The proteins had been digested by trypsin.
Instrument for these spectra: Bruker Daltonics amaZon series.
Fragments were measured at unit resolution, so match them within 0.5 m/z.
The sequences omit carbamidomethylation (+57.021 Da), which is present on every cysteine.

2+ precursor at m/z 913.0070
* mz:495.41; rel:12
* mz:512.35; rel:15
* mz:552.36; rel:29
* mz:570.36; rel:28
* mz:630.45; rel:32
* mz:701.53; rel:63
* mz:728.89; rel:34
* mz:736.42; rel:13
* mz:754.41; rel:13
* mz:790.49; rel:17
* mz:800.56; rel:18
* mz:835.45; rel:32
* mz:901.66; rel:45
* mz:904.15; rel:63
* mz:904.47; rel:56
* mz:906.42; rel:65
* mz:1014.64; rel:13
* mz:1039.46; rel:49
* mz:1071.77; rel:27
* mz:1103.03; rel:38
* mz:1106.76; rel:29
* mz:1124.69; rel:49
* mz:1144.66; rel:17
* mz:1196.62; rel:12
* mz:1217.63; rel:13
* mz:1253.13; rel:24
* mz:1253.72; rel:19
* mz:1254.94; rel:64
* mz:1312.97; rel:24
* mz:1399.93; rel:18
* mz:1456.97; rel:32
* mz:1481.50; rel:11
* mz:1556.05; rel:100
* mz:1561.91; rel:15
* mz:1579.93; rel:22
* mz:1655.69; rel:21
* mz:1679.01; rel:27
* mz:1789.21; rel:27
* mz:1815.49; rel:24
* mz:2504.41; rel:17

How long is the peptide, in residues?
Its length is 20 residues.

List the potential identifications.
VAVVGSGPSGLTVAGDLVVK
Match probability: 99%

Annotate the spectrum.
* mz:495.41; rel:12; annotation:b6-H2O
* mz:512.35; rel:15; annotation:?
* mz:552.36; rel:29; annotation:b7-H2O
* mz:570.36; rel:28; annotation:b7
* mz:630.45; rel:32; annotation:y6
* mz:701.53; rel:63; annotation:y7
* mz:728.89; rel:34; annotation:y16++
* mz:736.42; rel:13; annotation:b9-H2O
* mz:754.41; rel:13; annotation:b9
* mz:790.49; rel:17; annotation:?
* mz:800.56; rel:18; annotation:y8
* mz:835.45; rel:32; annotation:?
* mz:901.66; rel:45; annotation:y9
* mz:904.15; rel:63; annotation:parent-H2O++
* mz:904.47; rel:56; annotation:?
* mz:906.42; rel:65; annotation:?
* mz:1014.64; rel:13; annotation:y10
* mz:1039.46; rel:49; annotation:?
* mz:1071.77; rel:27; annotation:y11
* mz:1103.03; rel:38; annotation:?
* mz:1106.76; rel:29; annotation:b13-H2O
* mz:1124.69; rel:49; annotation:b13
* mz:1144.66; rel:17; annotation:?
* mz:1196.62; rel:12; annotation:?
* mz:1217.63; rel:13; annotation:?
* mz:1253.13; rel:24; annotation:?
* mz:1253.72; rel:19; annotation:?
* mz:1254.94; rel:64; annotation:?
* mz:1312.97; rel:24; annotation:y14
* mz:1399.93; rel:18; annotation:y15
* mz:1456.97; rel:32; annotation:y16
* mz:1481.50; rel:11; annotation:?
* mz:1556.05; rel:100; annotation:y17
* mz:1561.91; rel:15; annotation:b18-H2O
* mz:1579.93; rel:22; annotation:b18
* mz:1655.69; rel:21; annotation:?
* mz:1679.01; rel:27; annotation:b19
* mz:1789.21; rel:27; annotation:?
* mz:1815.49; rel:24; annotation:?
* mz:2504.41; rel:17; annotation:?

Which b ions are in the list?
b7, b9, b13, b18 and b19.

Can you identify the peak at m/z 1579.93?
m/z 1579.93 is assigned as b18, that is, the first 18 residues (VAVVGSGPSGLTVAGDLV), charge 1+.